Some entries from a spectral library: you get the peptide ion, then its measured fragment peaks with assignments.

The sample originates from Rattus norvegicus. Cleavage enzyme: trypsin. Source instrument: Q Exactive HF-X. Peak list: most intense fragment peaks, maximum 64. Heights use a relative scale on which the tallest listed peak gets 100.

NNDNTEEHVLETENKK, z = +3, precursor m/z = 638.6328
209.090 11%
209.140 8%
212.070 53% <b2-NH3>
213.050 10%
226.120 36%
229.090 34% <b2>
230.080 24%
231.100 14%
237.130 13%
240.060 9%
243.150 24%
249.100 10% <int. EH-H2O>
267.110 16% <int. EH>
275.210 23% <y2>
310.070 38%
327.090 28% <b3-NH3>
337.150 13%
344.120 12% <b3>
366.180 10% <y6-NH3++>
389.250 32% <y3>
460.650 13%
518.290 11% <y4>
549.300 26% <y9++>
549.810 9%
604.810 9% <y10-H2O++>
605.320 10% <y10-NH3++>
609.940 9%
611.250 10%
613.820 16% <y10++>
615.930 12%
619.340 51% <y5>
621.600 13%
627.280 13%
669.330 11% <y11-H2O++>
669.840 9% <y11-NH3++>
678.350 18% <y11++>
678.840 12%
710.310 10%
719.860 10% <y12-H2O++>
726.270 9%
728.870 33% <y12++>
748.380 62% <y6>
768.860 11%
777.370 27% <y13-NH3++>
785.890 34% <y13++>
825.340 13%
834.890 17% <y14-NH3++>
843.400 42% <y14++>
848.410 9%
861.470 100% <y7>
863.460 10%
883.400 13%
891.910 13% <y15-NH3++>
892.410 17% <y15-NH3++ 13C>
896.400 10%
896.910 24%
897.400 19%
900.410 8% <y15++>
900.930 10%
905.420 31%
905.910 33%
960.540 46% <y8>
1097.590 23% <y9>
1226.630 11% <y10>
Probability correct: 0.99